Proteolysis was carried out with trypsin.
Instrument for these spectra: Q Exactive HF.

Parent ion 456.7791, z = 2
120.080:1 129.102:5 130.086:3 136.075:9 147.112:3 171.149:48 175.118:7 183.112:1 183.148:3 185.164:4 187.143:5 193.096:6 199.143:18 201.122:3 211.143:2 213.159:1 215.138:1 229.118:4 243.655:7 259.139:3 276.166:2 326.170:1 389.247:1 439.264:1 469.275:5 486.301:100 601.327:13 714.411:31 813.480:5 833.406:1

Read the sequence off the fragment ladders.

With a charge of 2+, the precursor at m/z 456.7791 amounts to 911.544 Da as a neutral molecule.

y-ion series, C-terminus onward, starting at 19.018 (water plus a proton):
y1 175.118: +156.100 = R
y2 276.166: +101.048 = T
y3 389.247: +113.081 = L/I
y4 486.301: +97.054 = P
y5 601.327: +115.026 = D
y6 714.411: +113.084 = L/I
y7 813.480: +99.069 = V
How far from the last y ion to MH+? 99.07 = V

The match is VVIDPITR (calculated mass 911.544 Da). The mass differences alone cannot distinguish L from I.

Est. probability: 99%
Interpreted peaks:
- y4, 486.301
- a2, 171.149
- y6, 714.411
- b2, 199.143
- y5, 601.327
- y1, 175.118
- y4++, 243.655
- y4-NH3, 469.275
- y7, 813.480
- int. IT-CO, 187.143
- int. ID, 229.118
- int. VI-CO, 185.164
- int. ID-CO, 201.122
- int. PI-CO, 183.148
- y2-NH3, 259.139
- int. PI, 211.143
- y2, 276.166
- y3, 389.247
- int. IDP, 326.170
- int. VI, 213.159
- int. IT, 215.138